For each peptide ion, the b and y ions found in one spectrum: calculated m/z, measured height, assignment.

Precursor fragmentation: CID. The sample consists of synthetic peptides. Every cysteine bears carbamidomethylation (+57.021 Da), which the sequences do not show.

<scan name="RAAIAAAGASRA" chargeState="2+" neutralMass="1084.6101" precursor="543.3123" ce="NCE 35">
<mz_array>228.146 246.156 299.183 313.193 333.188 337.683 341.703 377.222 404.225 412.267 420.738 429.743 461.247 465.262 483.304 498.789 532.284 554.341 603.321 625.378 682.399 753.437 787.442 840.469 858.479</mz_array>
<intensity_array>3 2 41 2 6 3 7 3 6 2 3 1 39 3 27 100 38 21 95 38 28 58 93 28 9</intensity_array>
<label>"b2" "y2" "b3" "b7^2+" "y3" "y8^2+" "b8^2+" "b9^2+" "y4" "b4" "b10^2+" "y10^2+" "y5" "y11^2+" "b5" "b11^2+" "y6" "b6" "y7" "b7" "b8" "b9" "y9" "b10" "y10"</label>
</scan>

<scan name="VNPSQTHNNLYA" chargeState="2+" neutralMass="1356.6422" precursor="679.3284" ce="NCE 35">
<mz_array>214.119 253.118 366.202 496.731 526.262 553.273 572.773 594.288 627.310 629.794 634.805 731.347 764.369 832.395 960.453 992.454 1047.485 1105.538 1144.538</mz_array>
<intensity_array>2 7 1 2 3 19 96 2 4 4 100 1 2 5 2 3 1 20 13</intensity_array>
<label>"b2" "y2" "y3" "b9^2+" "b5" "b10^2+" "y10^2+" "y5" "b6" "y11^2+" "b11^2+" "y6" "b7" "y7" "y8" "b9" "y9" "b10" "y10"</label>
</scan>

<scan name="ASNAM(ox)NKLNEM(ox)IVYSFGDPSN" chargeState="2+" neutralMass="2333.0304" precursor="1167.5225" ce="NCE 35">
<mz_array>344.156 432.173 489.194 491.192 618.771 636.262 675.313 723.294 724.847 733.330 806.379 846.414 849.895 865.409 886.358 922.430 923.429 951.940 960.457 985.426 1009.453 1031.466 1057.980 1088.488 1089.499 1098.510 1101.496 1132.004 1236.535 1245.546 1349.619 1374.588 1448.687 1488.631 1601.715 1611.750 1698.783 1843.853 1845.851 1990.889</mz_array>
<intensity_array>6 1 8 54 5 35 2 19 6 47 8 37 48 11 7 100 30 20 9 25 20 6 5 26 24 10 8 19 2 48 12 6 3 54 98 7 92 99 46 2</intensity_array>
<label>"b4" "y4" "y5" "b5" "b11^2+" "y6" "b12^2+" "y7" "b13^2+" "b7" "b14^2+" "b8" "b15^2+" "y15^2+" "y8" "y16^2+" "b16^2+" "b17^2+" "b9" "y9" "b18^2+" "y18^2+" "b19^2+" "y19^2+" "b10" "y10" "b20^2+" "y20^2+" "b11" "y11" "b12" "y12" "b13" "y13" "y14" "b14" "b15" "y16" "b16" "y17"</label>
</scan>

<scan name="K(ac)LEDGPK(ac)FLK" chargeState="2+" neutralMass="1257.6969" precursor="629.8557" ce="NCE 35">
<mz_array>260.197 284.197 407.265 413.239 500.261 528.266 577.371 585.288 674.424 731.445 846.472 852.446 975.515 999.515 1088.599 1112.599</mz_array>
<intensity_array>7 30 21 21 1 22 1 4 12 42 45 13 100 10 7 10</intensity_array>
<label>"y2" "b2" "y3" "b3" "b8^2+" "b4" "y4" "b5" "y5" "y6" "y7" "b7" "y8" "b8" "y9" "b9"</label>
</scan>

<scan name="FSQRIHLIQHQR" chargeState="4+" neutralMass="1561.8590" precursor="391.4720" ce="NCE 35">
<mz_array>175.119 220.622 235.108 303.178 311.179 341.193 375.217 385.209 397.735 400.907 420.904 440.236 441.751 443.593 463.590 466.265 472.604 498.293 522.807 562.322 568.295 630.852 632.352 681.379</mz_array>
<intensity_array>2 3 4 12 5 4 2 7 5 2 4 8 4 43 3 3 100 4 1 7 9 1 2 4</intensity_array>
<label>"y1" "y3^2+" "b2" "y2" "y7^3+" "y5^2+" "b9^3+" "b6^2+" "y6^2+" "y9^3+" "b10^3+" "y3" "b7^2+" "y10^3+" "b11^3+" "y7^2+" "y11^3+" "b8^2+" "y8^2+" "b9^2+" "y4" "b10^2+" "b5" "y5"</label>
</scan>

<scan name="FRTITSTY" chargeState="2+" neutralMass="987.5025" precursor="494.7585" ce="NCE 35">
<mz_array>182.081 259.658 283.129 304.177 310.182 370.161 404.222 405.224 471.209 518.309 584.293 619.356 685.340 706.388 807.436</mz_array>
<intensity_array>45 2 23 8 2 15 13 6 22 25 3 37 8 26 100</intensity_array>
<label>"y1" "b4^2+" "y2" "b2" "b5^2+" "y3" "b7^2+" "b3" "y4" "b4" "y5" "b5" "y6" "b6" "b7"</label>
</scan>

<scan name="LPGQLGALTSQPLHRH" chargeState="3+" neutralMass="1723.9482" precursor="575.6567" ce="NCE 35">
<mz_array>211.144 312.178 330.190 396.224 437.736 449.237 488.260 509.308 544.802 562.321 566.330 608.831 637.367 659.374 665.373 707.396 729.402 750.451 757.913 785.447 806.439 851.499 938.531 1066.589</mz_array>
<intensity_array>5 8 21 13 5 13 11 16 11 11 32 37 8 45 34 11 13 8 100 18 42 5 3 5</intensity_array>
<label>"b2" "y2" "y5^2+" "b4" "y7^2+" "y3" "y8^2+" "b5" "y9^2+" "y4" "b6" "y11^2+" "b7" "y5" "y12^2+" "b14^2+" "y13^2+" "b8" "y14^2+" "b15^2+" "y15^2+" "b9" "b10" "b11"</label>
</scan>